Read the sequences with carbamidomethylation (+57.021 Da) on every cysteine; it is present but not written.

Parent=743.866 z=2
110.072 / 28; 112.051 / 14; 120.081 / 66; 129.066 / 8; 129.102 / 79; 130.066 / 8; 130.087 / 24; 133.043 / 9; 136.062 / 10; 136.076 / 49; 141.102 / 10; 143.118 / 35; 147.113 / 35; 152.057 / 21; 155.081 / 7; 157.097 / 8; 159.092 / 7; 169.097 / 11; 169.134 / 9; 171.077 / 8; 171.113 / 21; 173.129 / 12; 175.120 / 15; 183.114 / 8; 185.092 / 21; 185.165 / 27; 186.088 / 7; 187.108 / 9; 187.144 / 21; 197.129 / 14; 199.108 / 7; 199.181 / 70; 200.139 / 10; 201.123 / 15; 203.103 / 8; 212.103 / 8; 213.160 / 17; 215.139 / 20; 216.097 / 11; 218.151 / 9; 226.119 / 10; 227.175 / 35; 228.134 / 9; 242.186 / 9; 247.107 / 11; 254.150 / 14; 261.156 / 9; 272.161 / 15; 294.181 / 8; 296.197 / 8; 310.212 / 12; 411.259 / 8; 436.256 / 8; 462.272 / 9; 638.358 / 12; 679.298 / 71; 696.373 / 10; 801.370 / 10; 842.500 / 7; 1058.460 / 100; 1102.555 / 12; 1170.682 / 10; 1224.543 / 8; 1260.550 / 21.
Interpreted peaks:
120.08: imm(F)
129.10: y1-H2O
130.09: y1-NH3
133.04: imm(C(cam))
136.08: imm(Y)
147.11: y1
199.18: a2
200.14: y2-H2O
201.12: y2-NH3
218.15: y2
227.18: b2
310.21: b3-H2O
411.26: b4-H2O
436.26: y4
801.37: y7
1058.46: y9
1260.55: y11
Sequence: LITTPCYSDAFAK
Match probability: 99%
Modifications: only the fixed ones
Molecular formula: C67H103N15O21S
Intensity explained: 47%
Backbone bonds with an ion: 6 of 12
From protein: AP-3 complex subunit delta-1 (Ap3d1, O54774)
Residues: 1094-1106
Species: Mus musculus
Order taken from the database: P5-C6, Y7-D9, A10-F11

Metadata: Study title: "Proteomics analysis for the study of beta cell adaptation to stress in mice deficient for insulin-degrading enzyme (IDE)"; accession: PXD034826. The sample was taken from Mus musculus. Recorded for this sample: strain: NOD; material: pancreatic islets. The sample was digested using trypsin. Instrument of acquisition: timsTOF. The software merged each recognised isotope cluster into one peak at charge 1.